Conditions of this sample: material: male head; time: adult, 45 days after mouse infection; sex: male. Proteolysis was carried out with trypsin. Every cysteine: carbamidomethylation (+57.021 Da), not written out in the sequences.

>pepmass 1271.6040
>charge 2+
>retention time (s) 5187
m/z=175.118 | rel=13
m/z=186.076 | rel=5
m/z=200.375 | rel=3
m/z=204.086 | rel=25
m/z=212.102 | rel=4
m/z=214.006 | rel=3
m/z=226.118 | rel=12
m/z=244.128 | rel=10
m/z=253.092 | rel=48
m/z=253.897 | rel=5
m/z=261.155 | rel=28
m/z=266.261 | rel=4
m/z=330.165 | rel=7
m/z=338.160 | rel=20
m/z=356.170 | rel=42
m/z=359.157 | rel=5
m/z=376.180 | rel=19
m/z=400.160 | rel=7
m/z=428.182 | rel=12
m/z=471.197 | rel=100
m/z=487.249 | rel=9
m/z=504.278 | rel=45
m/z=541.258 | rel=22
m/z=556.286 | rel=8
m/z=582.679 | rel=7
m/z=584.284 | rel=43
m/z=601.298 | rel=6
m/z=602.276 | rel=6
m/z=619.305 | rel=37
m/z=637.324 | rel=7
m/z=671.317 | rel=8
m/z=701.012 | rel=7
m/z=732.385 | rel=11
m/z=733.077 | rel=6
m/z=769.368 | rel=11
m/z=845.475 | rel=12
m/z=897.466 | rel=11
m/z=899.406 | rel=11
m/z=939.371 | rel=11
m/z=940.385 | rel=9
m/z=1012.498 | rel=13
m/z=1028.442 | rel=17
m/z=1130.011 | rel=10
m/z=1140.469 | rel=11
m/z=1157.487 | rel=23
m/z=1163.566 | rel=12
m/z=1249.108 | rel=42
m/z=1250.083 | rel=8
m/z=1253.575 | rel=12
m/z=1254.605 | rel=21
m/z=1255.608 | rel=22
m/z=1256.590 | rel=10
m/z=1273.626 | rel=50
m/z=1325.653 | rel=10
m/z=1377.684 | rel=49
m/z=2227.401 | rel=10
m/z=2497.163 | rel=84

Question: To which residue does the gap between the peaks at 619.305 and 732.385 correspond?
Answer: A residue mass of 113.084, that of leucine or isoleucine (L/I), matches the observed gap of 113.080.

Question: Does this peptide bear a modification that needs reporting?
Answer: No.

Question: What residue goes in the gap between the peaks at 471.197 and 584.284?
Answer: That is a gap of 113.087, so it matches leucine or isoleucine (L/I) (residue mass 113.084).

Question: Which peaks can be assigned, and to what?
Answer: y2 +NK = 261.155, y3 +D = 376.180, y4 +K = 504.278, y5 +D = 619.305, y6 +I = 732.385, y7 +L = 845.475, b3 +AFH = 356.170, b4 +D = 471.197, b5 +L = 584.284, b6 +S = 671.317, b8 +NN = 899.406, b9 +E = 1028.442, b10 +E = 1157.487, y2-NH3 = 244.128, y3-NH3 = 359.157, y4-NH3 = 487.249, y5-H2O = 601.298, y5-NH3 = 602.276, y11-NH3 = 1255.608, b3-H2O = 338.160, b10-NH3 = 1140.469, a5 = 556.286, internal PN = 212.102, internal HD = 253.092, internal SEL = 330.165, internal FHD = 400.160, internal PNSEL = 541.258

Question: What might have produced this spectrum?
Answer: AFHDLSNNEELPNSELIDKDNK
Confidence: 99%

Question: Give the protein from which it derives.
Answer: Protein transport protein sec16 (A0A5K4FBX4), residues 388 to 409; number of other genes with the same peptide: 1.

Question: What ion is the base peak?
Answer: It is b4 at m/z 471.197: the first 4 residues (AFHD), charge 1+.